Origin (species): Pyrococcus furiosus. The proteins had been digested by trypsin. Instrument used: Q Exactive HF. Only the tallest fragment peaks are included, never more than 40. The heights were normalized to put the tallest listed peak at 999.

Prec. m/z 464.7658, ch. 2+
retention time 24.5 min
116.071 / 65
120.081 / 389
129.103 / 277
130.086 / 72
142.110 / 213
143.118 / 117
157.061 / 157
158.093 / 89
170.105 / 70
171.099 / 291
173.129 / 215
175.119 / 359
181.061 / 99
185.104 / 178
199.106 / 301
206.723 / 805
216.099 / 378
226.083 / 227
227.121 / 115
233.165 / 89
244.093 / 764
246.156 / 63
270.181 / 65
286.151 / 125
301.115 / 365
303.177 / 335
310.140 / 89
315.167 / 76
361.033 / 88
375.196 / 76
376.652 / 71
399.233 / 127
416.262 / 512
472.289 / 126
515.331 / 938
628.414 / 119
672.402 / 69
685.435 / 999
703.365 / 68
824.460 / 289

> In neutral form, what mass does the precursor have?
In daltons, 927.517, from (m/z − 1.00728) × 2.

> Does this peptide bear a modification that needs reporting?
No.

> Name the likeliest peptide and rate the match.
NEGIVLGAR
Estimated confidence: 0.99

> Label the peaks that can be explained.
{"y_1+": 175.119, "y_2+": 246.156, "y_3+": 303.177, "y_4+": 416.262, "y_5+": 515.331, "y_6+": 628.414, "y_7+": 685.435, "b_2+": 244.093, "b_3+": 301.115, "y_1-NH3+": 158.093, "y_3-NH3+": 286.151, "y_4-NH3+": 399.233, "b_2-H2O+": 226.083, "a_2+": 216.099, "int(GIV)": 270.181}

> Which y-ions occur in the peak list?
y1, y2, y3, y4, y5, y6 and y7.

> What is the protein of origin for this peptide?
Large ribosomal subunit protein uL4 (rpl4, Q8TZZ9), residues 204 to 212.

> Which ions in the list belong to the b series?
b2 and b3.

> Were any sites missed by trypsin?
No, none.